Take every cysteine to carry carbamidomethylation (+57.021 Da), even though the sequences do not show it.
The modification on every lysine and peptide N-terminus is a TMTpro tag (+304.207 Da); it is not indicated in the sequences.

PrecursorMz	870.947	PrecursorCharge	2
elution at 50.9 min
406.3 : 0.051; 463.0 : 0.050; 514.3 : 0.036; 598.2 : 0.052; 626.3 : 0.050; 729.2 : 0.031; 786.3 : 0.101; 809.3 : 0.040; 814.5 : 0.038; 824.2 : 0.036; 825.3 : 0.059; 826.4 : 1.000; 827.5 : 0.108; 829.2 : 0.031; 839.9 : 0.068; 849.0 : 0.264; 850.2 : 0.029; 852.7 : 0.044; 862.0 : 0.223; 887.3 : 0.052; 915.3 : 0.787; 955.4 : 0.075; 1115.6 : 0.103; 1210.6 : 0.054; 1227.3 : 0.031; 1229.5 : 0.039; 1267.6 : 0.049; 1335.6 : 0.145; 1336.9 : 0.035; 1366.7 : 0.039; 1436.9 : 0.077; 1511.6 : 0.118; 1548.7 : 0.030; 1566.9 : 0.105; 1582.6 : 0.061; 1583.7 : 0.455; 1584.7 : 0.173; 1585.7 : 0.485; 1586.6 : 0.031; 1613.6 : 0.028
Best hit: TGYCEPPTGVSLR
Reliability: 99%
Other contenders: none
Elemental formula: C69[13C]7H122N18[15N]2O24S
Monoisotopic mass: 1739.8837 Da
Bond coverage: 9 of 12
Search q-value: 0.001
Organism: Homo sapiens
Measured neutral mass: 1739.879 Da
Termini: one end was not made by the enzyme
Order not shown by the fragments: G2-Y3, P7-T8, S11-L12
Peak identities:
ion	m/z
y7	729.2
y8 +P	826.4
y9 +E	955.4
y10 +C	1115.6
y12 +GY	1335.6
b1 +T	406.3
b3 +GY	626.3
b4 +C	786.3
b5 +E	915.3
b8 +PPT	1210.6
b9 +G	1267.6
b10 +V	1366.7
b12 +SL	1566.9
y5-NH3	514.3
y8-NH3	809.3
b12-H2O	1548.7
a3	598.2
a5	887.3
p-H2O(2+)	862.0
y8 iso1	827.5

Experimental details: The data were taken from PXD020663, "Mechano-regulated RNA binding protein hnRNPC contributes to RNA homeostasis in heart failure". Organism of origin: Homo sapiens. The protease used was trypsin. Data were collected with CID fragmentation on Orbitrap Fusion Lumos. Fragments were measured at unit resolution, so match them within 0.5 m/z.